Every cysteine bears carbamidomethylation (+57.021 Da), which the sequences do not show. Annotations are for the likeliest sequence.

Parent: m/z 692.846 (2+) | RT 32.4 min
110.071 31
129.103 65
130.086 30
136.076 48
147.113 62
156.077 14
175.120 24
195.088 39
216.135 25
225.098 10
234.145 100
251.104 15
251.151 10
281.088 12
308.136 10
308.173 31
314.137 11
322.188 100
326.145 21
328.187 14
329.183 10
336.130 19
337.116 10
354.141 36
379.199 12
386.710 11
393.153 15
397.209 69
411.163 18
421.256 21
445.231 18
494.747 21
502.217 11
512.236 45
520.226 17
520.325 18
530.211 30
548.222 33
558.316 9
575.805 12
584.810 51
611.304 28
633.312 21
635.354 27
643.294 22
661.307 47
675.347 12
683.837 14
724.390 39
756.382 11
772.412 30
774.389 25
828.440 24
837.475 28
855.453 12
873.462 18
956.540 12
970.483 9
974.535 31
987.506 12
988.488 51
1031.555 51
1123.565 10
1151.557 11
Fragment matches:
- y2, 234.145
- y3, 397.209
- y1-H2O, 129.103
- y1, 147.113
- b9, 988.488
- y10^2, 584.810
- y9, 1031.555
- immonium Y, 136.076
- b6, 661.307
- y4, 512.236
- y6, 724.390
- int(HG), 195.088
- b3, 354.141
- b5, 548.222
- int(GHI), 308.173
- immonium H, 110.071
- y8, 974.535
- b5-H2O, 530.211
- y1-NH3, 130.086
- y7, 837.475
- y5, 611.304
- y2-H2O, 216.135
- b7, 774.389
- b6-H2O, 643.294
- int(GHIL), 421.256
- b9^2, 494.747
- a3, 326.145
- y11-H2O^2, 633.312
- b3-H2O, 336.130
- b4, 411.163
- b8, 873.462
- int(HGHI), 445.231
- a5, 520.226
- b4-H2O, 393.153
- int(YS), 251.104
- p-H2O^2, 683.837
- int(LVD), 328.187
- y10-H2O^2, 575.805
- b8-H2O, 855.453
- y3-H2O, 379.199
- b10, 1151.557
- b7-H2O, 756.382
- b3-NH3, 337.116
- int(HI), 251.151
- b9-H2O, 970.483
Suggested sequence: TN[Deamidated]HGHILVDYSK, 99%
Intensity explained: 78%
Source protein: Glucose-6-phosphate isomerase (GPI, P06744)
Protein positions: 46-57
Residues the ladder does not order: T1-N2

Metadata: Organism(s): Homo sapiens. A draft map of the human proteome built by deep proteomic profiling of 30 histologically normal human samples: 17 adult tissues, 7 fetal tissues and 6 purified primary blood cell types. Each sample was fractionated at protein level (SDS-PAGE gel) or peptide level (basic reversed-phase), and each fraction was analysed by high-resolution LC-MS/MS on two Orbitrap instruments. Sample details: clinical group: histologically normal; time: adult; material: frontal cortex; extract: basic reversed-phase peptide fractionation; method: basic reversed-phase fractionation, LTQ Orbitrap Elite; fraction: 02. The data were collected using HCD fragmentation.